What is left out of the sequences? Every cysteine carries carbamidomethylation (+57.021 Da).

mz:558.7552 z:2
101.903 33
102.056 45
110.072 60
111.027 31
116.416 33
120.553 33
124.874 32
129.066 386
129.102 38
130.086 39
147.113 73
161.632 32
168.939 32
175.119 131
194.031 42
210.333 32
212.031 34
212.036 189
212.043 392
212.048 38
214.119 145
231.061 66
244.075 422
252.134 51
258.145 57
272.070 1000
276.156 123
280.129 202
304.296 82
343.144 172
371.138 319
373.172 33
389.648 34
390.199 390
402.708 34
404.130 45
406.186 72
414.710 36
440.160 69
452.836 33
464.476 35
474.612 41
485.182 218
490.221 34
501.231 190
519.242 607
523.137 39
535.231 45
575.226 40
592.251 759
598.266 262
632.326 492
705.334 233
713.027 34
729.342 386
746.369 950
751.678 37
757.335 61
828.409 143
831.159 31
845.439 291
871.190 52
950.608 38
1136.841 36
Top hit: (-17.03)-QCVNLENEK 99%
Calculated monoisotopic mass: 1115.4917 Da
Error: +3.7 ppm
Share of listed intensity explained: 63%
Protein: Zinc finger and SCAN domain-containing protein 21 (ZSCAN21, Q9Y5A6)
Location: 240-248
Protein's organism: Homo sapiens
Fragment assignments:
102.056 → imm. E
129.102 → y1-H2O
130.086 → y1-NH3
147.113 → y1
214.119 → internal VN
244.075 → a2
258.145 → y2-H2O
272.070 → b2
276.156 → y2
343.144 → a3
371.138 → b3
373.172 → y3-NH3
390.199 → y3
414.710 → y7-NH3^2+
485.182 → b4
501.231 → y4-H2O
519.242 → y4
598.266 → b5
632.326 → y5
729.342 → y6-NH3
746.369 → y6
828.409 → y7-NH3
845.439 → y7

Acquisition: The material is from Homo sapiens. Experimental condition: strain: U2OS; material: cells; method: Q Exactive HF; fraction: F0. Proteins were proteolysed with trypsin. Acquired with HCD fragmentation.